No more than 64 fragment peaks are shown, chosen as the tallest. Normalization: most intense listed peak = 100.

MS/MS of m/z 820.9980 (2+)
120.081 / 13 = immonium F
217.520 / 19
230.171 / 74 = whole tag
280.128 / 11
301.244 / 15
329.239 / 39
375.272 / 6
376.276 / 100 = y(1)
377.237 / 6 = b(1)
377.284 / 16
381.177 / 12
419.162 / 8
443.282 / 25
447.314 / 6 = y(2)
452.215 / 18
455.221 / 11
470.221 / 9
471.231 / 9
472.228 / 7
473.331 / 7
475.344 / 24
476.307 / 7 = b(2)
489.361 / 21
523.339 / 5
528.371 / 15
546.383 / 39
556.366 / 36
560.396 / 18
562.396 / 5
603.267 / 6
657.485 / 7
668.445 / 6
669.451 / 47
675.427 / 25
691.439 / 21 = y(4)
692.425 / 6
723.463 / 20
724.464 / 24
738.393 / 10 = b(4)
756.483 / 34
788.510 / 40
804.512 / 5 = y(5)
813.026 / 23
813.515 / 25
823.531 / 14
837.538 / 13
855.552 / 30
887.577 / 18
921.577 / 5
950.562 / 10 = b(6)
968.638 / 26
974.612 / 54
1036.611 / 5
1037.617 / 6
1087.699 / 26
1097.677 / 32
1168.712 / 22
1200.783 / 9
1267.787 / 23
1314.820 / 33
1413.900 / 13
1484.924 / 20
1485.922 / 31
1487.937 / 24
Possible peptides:
1. (+229.16)-FVFDVLPFAK(+229.16): fairly confident, 90%
Modifications: a TMT 6/10/11-plex tag on the N-terminus and a TMT 6/10/11-plex tag on K10
Chemical formula: C77[13C]8H127N13[15N]2O17
Calculated monoisotopic mass: 1639.9743 Da
Precursor mass error: +4.3 ppm
Matched intensity: 19%
Bond coverage: 7 of 9
Order not shown by the fragments: F3-D4, P7-F8

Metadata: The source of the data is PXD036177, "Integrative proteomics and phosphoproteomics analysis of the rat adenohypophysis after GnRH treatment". The sample originates from Rattus norvegicus. Sample conditions: material: adenohypophysis; multiplexed conditions: negative control and GnRH (gonadorelin) treated. Proteolytic enzyme: trypsin. The spectra come from Q Exactive HF, and fragmentation was by HCD.